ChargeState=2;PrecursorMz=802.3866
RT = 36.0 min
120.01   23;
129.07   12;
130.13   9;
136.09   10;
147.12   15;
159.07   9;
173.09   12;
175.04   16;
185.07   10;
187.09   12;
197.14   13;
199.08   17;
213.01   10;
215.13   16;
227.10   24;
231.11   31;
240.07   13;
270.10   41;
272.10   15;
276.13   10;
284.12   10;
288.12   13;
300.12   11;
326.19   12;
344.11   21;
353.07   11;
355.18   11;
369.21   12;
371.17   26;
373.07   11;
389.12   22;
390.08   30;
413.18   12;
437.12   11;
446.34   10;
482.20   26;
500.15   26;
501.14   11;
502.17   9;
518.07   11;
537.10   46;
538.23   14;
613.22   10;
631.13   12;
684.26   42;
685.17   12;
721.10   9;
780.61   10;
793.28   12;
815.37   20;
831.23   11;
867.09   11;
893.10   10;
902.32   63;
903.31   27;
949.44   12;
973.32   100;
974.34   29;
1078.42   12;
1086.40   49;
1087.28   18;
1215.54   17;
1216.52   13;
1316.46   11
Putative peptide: SSLTEIASMFFNEK
Confidence: confident
Modified residues: none | Chemical formula: C71H110N16O24S | Monoisotopic mass: 1602.7600 Da | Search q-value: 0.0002 | Precursor neutral mass: 1602.759 Da | Order taken from the database: none
Peaks accounted for:
973.32 y8
902.32 y7
1086.40 y9
537.10 y4
684.26 y5
270.10 b3-H2O
390.08 y3
974.34 y8 13C
903.31 y7 13C
371.17 b4-H2O
500.15 b5-H2O
120.01 imm. F
389.12 b4
815.37 y6
1087.28 y9 13C
1215.54 y10
175.04 b2
147.12 y1
538.23 y4 13C
288.12 b3
1216.52 y10 13C
129.07 y1-H2O
793.28 parent-H2O 2+
631.13 b6
685.17 y5 13C
501.14 b5-H2O 13C
518.07 b5
1316.46 y11
373.07 y3-NH3
276.13 y2
613.22 b6-H2O

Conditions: The study's record names Drosophila melanogaster and Homo sapiens. enzyme=trypsin. Instrument: Orbitrap Fusion. Fragment m/z values are accurate only to about 0.5.